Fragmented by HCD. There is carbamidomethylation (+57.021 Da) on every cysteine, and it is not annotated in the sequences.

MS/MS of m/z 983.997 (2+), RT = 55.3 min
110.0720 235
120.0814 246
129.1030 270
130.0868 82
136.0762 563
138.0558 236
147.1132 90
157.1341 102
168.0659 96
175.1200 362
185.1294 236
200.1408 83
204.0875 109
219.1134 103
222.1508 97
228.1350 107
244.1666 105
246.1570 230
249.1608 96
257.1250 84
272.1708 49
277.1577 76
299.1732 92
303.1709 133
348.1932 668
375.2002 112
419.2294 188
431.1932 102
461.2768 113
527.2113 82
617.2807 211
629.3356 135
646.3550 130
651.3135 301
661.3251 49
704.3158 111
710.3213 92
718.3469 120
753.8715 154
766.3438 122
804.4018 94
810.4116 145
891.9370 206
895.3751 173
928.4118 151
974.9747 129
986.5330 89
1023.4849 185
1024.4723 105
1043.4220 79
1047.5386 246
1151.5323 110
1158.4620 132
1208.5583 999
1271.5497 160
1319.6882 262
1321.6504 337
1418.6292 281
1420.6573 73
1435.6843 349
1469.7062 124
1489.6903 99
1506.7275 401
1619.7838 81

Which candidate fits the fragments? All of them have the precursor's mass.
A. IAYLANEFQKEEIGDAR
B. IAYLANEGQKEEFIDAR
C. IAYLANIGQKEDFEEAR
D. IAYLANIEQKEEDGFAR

It is C, IAYLANIGQKEDFEEAR. How many b and y ions does each candidate match? 15 for A, 15 for B, 21 for C and 16 for D.

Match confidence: very strong
Fragment assignments:
ion	m/z
y10	1208.56
b3	348.19
Imm-Y	136.08
y13	1506.73
y1	175.12
y12	1435.68
y11	1321.65
y5	651.31
Imm-F	120.08
b2	185.13
y2	246.16
y15(2+)	891.94
internal AYLA	419.23
y8	1023.48
y7	895.38
y13(2+)	753.87
y14(2+)	810.41
b6-17	629.34
b6	646.36
y6	766.34
y12(2+)	718.35
b4	461.28
y3	375.20
y9	1151.53
internal NI	228.14
a2	157.13
y13-17	1489.69
internal YL-28	249.16
internal LAN	299.17
internal NI-28	200.14
internal YL	277.16
y11(2+)	661.33